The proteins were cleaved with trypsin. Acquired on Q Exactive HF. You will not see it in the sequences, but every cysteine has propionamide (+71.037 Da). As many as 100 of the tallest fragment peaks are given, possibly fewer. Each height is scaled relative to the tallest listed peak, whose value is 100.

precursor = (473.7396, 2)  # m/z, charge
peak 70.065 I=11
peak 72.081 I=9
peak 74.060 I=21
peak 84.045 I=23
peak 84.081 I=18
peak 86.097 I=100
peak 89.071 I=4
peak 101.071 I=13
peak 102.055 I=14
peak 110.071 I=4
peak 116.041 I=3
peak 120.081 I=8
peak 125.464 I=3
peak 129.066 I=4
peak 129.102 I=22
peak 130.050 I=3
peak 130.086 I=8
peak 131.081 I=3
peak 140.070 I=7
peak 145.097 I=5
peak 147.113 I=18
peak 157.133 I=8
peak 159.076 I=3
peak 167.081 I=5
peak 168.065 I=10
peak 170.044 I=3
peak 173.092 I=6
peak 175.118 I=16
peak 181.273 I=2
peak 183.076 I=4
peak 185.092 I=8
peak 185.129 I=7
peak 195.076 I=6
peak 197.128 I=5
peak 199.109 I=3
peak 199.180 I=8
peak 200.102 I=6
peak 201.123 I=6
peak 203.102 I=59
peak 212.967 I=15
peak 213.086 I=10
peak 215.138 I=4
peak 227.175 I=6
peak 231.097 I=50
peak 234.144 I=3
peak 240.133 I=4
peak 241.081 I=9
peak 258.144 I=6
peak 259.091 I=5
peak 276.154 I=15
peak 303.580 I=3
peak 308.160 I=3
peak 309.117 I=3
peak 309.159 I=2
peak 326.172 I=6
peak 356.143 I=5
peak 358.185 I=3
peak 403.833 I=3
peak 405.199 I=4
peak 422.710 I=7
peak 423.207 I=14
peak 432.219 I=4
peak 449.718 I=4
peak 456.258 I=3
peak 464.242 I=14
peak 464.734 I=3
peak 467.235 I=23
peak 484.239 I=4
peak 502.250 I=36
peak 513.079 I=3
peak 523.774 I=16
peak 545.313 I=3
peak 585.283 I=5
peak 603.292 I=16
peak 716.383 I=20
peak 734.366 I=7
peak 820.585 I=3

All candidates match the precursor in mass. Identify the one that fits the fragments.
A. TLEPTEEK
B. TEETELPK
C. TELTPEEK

(C)
Looking at matched b and y ions, we get 5 for A, 3 for B and 7 for C.

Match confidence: firm, 99%
Peak labels:
ion	m/z
immonium L/I	86.10
a2	203.10
b2	231.10
y4	502.25
immonium E-H2O	84.05
y1-H2O	129.10
a1	74.06
y6	716.38
y1	147.11
immonium K-NH3	84.08
y5	603.29
y2	276.15
immonium E	102.06
immonium P	70.07
b2-H2O	213.09
internal-EE-H2O	241.08
y1-NH3	130.09
y2-H2O	258.14
b3-H2O	326.17
internal-PEE	356.14
internal-EE	259.09
internal-LT-H2O	197.13
y5-H2O	585.28
internal-LT	215.14
y3	405.20
y4-H2O	484.24
prec-H2O^2	464.73
internal-TP	199.11